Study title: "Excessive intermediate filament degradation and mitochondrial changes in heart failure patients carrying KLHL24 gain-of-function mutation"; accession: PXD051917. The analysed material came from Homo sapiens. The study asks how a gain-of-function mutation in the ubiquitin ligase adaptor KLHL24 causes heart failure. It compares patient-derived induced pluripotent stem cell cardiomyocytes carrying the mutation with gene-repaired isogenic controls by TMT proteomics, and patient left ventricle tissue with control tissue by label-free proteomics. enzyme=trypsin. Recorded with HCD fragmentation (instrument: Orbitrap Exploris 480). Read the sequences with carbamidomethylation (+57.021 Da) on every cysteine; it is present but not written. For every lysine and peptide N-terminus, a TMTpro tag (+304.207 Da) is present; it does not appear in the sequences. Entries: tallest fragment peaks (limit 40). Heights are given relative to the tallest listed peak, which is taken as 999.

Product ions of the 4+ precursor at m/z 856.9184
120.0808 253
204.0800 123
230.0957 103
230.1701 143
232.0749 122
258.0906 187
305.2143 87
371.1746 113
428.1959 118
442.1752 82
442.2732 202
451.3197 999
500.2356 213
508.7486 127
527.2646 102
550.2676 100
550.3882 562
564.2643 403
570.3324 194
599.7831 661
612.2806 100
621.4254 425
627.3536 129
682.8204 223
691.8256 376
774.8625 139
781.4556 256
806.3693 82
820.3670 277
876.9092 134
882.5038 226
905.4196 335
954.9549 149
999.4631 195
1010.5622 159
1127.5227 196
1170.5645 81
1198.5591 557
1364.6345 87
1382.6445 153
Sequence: HQGPCDQAPSPCLGVQCAFGATCAVK, confident, 99%
Modifications: only the fixed ones
Formula: C132[13C]14H232N38[15N]4O44S4
Theoretical neutral mass: 3423.6442 Da
Precursor error: +0.1 ppm
Backbone bonds with an ion: 17 of 25
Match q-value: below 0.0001
From protein: Agrin (AGRN, O00468)
Location: 457-482
Protein's organism: Homo sapiens
Measured neutral mass: 3423.644 Da
Order not fixed by the main ion series: P4-D6, P9-S10, P11-C12, Q16-F19, G20-A21
Assignments: 451.3197 = y1+, 550.3882 = y2+, 621.4254 = y3+, 781.4556 = y4+, 882.5038 = y5+, 1010.5622 = y7+, 442.2732 = b1+, 570.3324 = b2+, 627.3536 = b3+, 999.4631 = b6+, 500.2356 = b6++, 1127.5227 = b7+, 564.2643 = b7++, 1198.5591 = b8+, 599.7831 = b8++, 1382.6445 = b10+, 691.8256 = b10++, 820.3670 = b12++, 876.9092 = b13++, 905.4196 = b14++, 954.9549 = b15++, 1364.6345 = b10-H2O+, 682.8204 = b10-H2O++, 1170.5645 = a8+, 204.0800 = CA-CO internal, 230.0957 = PC-CO internal, 232.0749 = CA internal, 258.0906 = PC internal, 371.1746 = PCL internal, 428.1959 = PCLG internal, 442.1752 = PSPC internal, 527.2646 = PCLGV internal, 612.2806 = PSPCLG internal, 120.0808 = imm F, 305.2143 = cleaved tag